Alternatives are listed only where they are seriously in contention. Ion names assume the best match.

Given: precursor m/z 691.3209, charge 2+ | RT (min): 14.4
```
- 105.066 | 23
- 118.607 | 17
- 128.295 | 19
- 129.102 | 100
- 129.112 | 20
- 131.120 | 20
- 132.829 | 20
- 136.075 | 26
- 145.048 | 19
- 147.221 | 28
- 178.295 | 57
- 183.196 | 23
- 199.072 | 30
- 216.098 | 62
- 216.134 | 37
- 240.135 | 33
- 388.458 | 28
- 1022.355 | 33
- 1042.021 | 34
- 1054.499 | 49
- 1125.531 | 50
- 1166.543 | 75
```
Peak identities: none made
Candidates, best first: none found

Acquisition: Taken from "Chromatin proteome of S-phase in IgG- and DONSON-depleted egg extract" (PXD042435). Species of origin: Xenopus laevis. Proteolysis was carried out with trypsin. MS/MS acquired on Orbitrap Fusion Lumos.